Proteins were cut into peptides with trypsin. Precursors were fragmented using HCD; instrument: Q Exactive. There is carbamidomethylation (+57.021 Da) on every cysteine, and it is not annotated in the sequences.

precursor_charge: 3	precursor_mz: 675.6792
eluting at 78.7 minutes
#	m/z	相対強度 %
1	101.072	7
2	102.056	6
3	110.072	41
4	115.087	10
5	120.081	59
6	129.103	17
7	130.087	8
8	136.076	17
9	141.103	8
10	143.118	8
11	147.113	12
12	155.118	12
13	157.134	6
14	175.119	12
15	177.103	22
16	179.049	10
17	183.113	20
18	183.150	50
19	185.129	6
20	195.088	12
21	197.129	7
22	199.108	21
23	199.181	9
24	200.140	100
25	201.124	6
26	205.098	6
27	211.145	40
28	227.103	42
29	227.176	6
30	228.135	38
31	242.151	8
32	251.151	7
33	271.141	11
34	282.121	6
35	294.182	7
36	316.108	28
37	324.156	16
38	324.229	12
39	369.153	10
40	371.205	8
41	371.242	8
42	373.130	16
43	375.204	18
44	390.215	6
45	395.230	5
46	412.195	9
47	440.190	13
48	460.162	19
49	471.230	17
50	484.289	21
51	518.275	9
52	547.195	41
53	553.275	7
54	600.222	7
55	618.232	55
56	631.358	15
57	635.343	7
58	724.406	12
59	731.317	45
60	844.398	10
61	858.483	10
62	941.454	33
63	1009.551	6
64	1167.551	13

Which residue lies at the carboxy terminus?
Cysteine, C.

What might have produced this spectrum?
NLFK[+114.0429]QLPEPLLASSGHC
Probability correct: 0.99

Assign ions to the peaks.
179.049 -> y1 | 316.108 -> y2 | 373.130 -> y3 | 460.162 -> y4 | 547.195 -> y5 | 618.232 -> y6 | 731.317 -> y7 | 844.398 -> y8 | 941.454 -> y9 | 471.230 -> y9²⁺ | 1167.551 -> y11 | 228.135 -> b2 | 375.204 -> b3 | 858.483 -> b6 | 600.222 -> y6-H2O | 200.140 -> a2 | 157.134 -> internal-LA-CO | 183.150 -> internal-LP-CO | 185.129 -> internal-LA | 195.088 -> internal-GH | 199.108 -> internal-PE-CO | 199.181 -> internal-LL-CO | 211.145 -> internal-LP | 227.103 -> internal-PE | 227.176 -> internal-LL | 242.151 -> internal-QL | 282.121 -> internal-SGH | 324.156 -> internal-PEP | 324.229 -> internal-PLL | 369.153 -> internal-SSGH | 371.205 -> internal-K[+114.0429]Q | 390.215 -> internal-FK[+114.0429] | 484.289 -> internal-K[+114.0429]QL | 518.275 -> internal-FK[+114.0429]Q | 631.358 -> internal-LFK[+114.0429]Q | 101.072 -> imm(Q) | 102.056 -> imm(E) | 110.072 -> imm(H) | 120.081 -> imm(F)

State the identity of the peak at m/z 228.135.
That peak, m/z 228.135, is b2: the first 2 residues (NL), charge 1+.

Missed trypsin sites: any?
Missed cleavages: none.

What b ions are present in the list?
b2, b3 and b6.